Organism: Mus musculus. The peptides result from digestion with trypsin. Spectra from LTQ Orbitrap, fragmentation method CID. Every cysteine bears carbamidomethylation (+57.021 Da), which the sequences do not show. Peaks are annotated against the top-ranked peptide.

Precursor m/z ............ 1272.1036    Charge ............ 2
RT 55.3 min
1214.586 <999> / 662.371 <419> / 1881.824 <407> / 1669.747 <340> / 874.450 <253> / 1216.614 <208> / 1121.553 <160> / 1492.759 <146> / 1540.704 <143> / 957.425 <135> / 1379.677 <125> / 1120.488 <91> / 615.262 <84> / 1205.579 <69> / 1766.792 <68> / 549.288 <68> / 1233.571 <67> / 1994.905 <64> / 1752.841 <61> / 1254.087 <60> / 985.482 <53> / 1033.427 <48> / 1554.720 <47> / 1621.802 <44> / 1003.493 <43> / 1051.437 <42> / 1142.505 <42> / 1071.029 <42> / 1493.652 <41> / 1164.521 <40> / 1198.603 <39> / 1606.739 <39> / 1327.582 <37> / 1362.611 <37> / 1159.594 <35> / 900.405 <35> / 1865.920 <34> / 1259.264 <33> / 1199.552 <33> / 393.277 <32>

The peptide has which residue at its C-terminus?
Lysine (K).

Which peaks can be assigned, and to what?
mz,ion
549.288,y5
662.371,y6 +L
874.450,y8 +PD
1003.493,y9 +E
1159.594,y10 +R
1216.614,y11 +G
1379.677,y12 +Y
1492.759,y13 +L
1621.802,y14 +E
1752.841,y15 +M
1865.920,y16 +L
1071.029,y18^2 +FQ
1121.553,y19^2 +T
1214.586,y21^2 +GE
1051.437,b9
1164.521,b10 +L
1327.582,b11 +Y
1540.704,b13 +GR
1669.747,b14 +E
1766.792,b15 +P
1881.824,b16 +D
1994.905,b17 +L
1142.505,b20^2 +SSD
985.482,y9-H2O
1198.603,y11-H2O
1205.579,y21-H2O^2
1033.427,b9-H2O
615.262,internal PDLSSD

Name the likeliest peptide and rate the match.
DGETFQLMELYGREPDLSSDIK
Est. probability: 0.99

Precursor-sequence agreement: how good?
Error in ppm: +1.1 (calculated m/z 1272.1021).

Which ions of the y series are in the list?
y5, y6, y8, y9, y10, y11, y12, y13, y14, y15, y16, y18, y19 and y21.

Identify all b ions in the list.
b9, b10, b11, b13, b14, b15, b16, b17 and b20.

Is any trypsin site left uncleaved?
The enzyme failed to cut after R13, giving a count of 1.